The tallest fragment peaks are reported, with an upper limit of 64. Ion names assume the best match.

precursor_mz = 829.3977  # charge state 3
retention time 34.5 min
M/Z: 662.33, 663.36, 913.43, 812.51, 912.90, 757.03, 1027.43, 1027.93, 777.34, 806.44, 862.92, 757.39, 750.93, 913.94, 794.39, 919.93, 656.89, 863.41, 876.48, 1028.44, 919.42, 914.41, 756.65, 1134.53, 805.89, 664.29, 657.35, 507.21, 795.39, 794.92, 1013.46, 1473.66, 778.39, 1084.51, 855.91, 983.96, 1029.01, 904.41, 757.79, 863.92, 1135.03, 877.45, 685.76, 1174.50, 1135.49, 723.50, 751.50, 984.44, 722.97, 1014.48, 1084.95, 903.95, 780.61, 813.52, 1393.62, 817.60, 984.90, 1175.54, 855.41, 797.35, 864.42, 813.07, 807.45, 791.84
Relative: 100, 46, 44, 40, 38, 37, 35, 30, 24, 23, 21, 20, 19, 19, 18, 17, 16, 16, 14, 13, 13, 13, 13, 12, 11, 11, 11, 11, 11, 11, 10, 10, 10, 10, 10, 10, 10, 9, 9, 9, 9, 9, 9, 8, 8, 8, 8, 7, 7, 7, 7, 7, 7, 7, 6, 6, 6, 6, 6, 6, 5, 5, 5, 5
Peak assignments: 662.33 y5+; 1013.46 y8+ +GYM; 507.21 y8++; 751.50 y12++; 1084.95 y19++; 791.84 y21+++ +M(+15.99)G; 1473.66 b14+; 912.90 b17++ +GYM; 757.03 b15-H2O++; 903.95 b17-H2O++; 663.36 y5+ 13C; 1014.48 y8+ 13C
Assignment: IM(+15.99)GLDLPDGGHLTHGYMSDVK(+58.01)R
Probability correct: 0.25
Neutral mass: 2485.171 Da

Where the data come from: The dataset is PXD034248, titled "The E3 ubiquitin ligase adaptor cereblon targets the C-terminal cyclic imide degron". Species sampled: Homo sapiens. Immunoprecipitates were reduced, alkylated, digested on S-Trap micro columns with trypsin, TMT-labelled, pooled, and split by high-pH reversed-phase into fractions. They were analysed by LC-MS/MS on Orbitrap Fusion Lumos and LTQ Orbitrap Velos. Digestion was done with trypsin. Fragmentation method: CID. Fragment tolerance: 0.5 m/z.